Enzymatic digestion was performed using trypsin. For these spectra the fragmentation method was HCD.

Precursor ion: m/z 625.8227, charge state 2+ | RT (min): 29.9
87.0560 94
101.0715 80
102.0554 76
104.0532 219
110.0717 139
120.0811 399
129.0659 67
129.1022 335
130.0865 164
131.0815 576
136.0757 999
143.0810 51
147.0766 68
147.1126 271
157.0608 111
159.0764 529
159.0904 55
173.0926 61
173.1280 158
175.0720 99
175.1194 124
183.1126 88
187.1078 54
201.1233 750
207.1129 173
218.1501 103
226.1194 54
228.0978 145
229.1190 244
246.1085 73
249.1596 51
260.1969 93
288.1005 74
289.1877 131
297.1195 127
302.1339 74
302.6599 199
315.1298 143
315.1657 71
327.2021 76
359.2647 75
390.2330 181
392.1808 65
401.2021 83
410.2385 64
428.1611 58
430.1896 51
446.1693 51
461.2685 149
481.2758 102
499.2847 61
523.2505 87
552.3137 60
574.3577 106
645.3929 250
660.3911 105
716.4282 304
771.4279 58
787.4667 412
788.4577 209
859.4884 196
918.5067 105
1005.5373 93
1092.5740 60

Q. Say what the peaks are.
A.
| m/z | ion |
|---|---|
| 147.1126 | y(1) +K |
| 218.1501 | y(2) +A |
| 289.1877 | y(3) +A |
| 390.2330 | y(4) +T |
| 461.2685 | y(5) +A |
| 574.3577 | y(6) +L |
| 645.3929 | y(7) +A |
| 716.4282 | y(8) +A |
| 787.4667 | y(9) +A |
| 918.5067 | y(10) +M |
| 1005.5373 | y(11) +S |
| 1092.5740 | y(12) +S |
| 159.0764 | b(2) +SA |
| 246.1085 | b(3) +S |
| 129.1022 | y(1)-H2O |
| 130.0865 | y(1)-NH3 |
| 201.1233 | y(2)-NH3 |
| 228.0978 | b(3)-H2O |
| 315.1298 | b(4)-H2O |
| 446.1693 | b(5)-H2O |
| 131.0815 | a(2) |
| 143.0810 | internal AA |
| 147.0766 | internal SS-CO |
| 157.0608 | internal SS-H2O |
| 173.0926 | internal AT |
| 175.0720 | internal SS |
| 315.1657 | internal ATAA |
| 327.2021 | internal AAAL |
| 104.0532 | M immonium |

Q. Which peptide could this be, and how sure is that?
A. SASSMAAALATAAK (0.99)
Looks chimeric with: DLYAQSDVVLK/2 at m/z 625.84, with b(2) 229.1190, y(2) 260.1969, y(3) 359.2647, b(3) 392.1808, y(6) 660.3911, y(8) 859.4884